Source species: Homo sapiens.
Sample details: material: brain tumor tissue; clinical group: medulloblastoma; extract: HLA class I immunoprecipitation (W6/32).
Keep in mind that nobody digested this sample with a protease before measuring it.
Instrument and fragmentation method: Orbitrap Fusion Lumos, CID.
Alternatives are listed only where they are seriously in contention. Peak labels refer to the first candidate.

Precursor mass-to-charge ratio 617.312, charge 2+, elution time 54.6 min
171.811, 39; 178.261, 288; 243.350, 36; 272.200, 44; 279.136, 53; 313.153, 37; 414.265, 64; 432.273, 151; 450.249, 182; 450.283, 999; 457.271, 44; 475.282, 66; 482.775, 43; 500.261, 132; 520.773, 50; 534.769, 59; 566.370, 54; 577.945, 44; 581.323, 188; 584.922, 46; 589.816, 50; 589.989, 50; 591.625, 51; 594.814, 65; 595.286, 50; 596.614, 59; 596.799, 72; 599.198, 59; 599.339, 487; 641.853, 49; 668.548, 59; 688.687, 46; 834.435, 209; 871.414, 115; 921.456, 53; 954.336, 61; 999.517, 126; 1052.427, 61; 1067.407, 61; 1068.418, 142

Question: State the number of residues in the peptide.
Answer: 10 residues in total.

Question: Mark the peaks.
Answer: y2 (313.153); y7 (871.414); y8 (999.517); y8++ (500.261); b7 (834.435); b8 (921.456); b9++ (534.769)

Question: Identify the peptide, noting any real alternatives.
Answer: AYKDKDISFF, probability 0.99

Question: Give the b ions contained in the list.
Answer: b7, b8 and b9.

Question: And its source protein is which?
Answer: Zinc finger BED domain-containing protein 5 (ZBED5, Q49AG3), residues 159 to 168.

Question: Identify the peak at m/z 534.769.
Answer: Assignment for m/z 534.769: b9++, i.e. the first 9 residues (AYKDKDISF), charge 2+.